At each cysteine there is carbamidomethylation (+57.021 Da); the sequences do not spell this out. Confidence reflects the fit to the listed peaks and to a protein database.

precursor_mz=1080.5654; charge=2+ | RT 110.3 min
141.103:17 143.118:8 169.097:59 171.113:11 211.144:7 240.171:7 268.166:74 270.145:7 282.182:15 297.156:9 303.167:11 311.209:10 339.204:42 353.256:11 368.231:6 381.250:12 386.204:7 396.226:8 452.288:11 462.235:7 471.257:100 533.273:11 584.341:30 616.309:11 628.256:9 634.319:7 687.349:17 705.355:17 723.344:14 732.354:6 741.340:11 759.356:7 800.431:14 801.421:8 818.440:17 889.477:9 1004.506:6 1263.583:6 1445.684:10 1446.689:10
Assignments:
| m/z | ion |
|---|---|
| 303.167 | y4 |
| 471.257 | y6 |
| 584.341 | y7 |
| 462.235 | b5 |
| 533.273 | b6 |
| 634.319 | b7 |
| 705.355 | b8 |
| 818.440 | b9 |
| 889.477 | b10 |
| 1004.506 | b11 |
| 1263.583 | b14 |
| 616.309 | b7-H2O |
| 687.349 | b8-H2O |
| 800.431 | b9-H2O |
| 1445.684 | b16-H2O |
| 141.103 | int(PA-CO) |
| 143.118 | int(GL-CO) |
| 169.097 | int(PA) |
| 171.113 | int(GL) |
| 211.144 | int(LP) |
| 268.166 | int(PAV) |
| 282.182 | int(LPA) |
| 339.204 | int(PAVA) |
| 381.250 | int(LPAV) |
| 396.226 | int(PAVAG) |
| 1446.689 | b16-H2O isotope |
Likeliest peptide: FSGGLATAIADGDSVTILPAVAGG [90%]
PTMs: none | Elemental formula: C95H154N24O33 | Monoisotopic mass: 2159.1110 Da | Error: +2.4 ppm | Intensity explained: 81% | Bond coverage: 11 of 23 | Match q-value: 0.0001

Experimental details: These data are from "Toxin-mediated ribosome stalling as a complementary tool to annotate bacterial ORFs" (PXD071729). Sample organism: Mycobacterium tuberculosis H37Rv. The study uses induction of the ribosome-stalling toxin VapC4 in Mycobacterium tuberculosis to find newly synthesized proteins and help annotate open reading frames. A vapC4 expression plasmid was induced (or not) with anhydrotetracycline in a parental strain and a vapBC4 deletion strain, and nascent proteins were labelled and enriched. The proteins were cleaved with trypsin. The peptides were measured on Orbitrap Eclipse.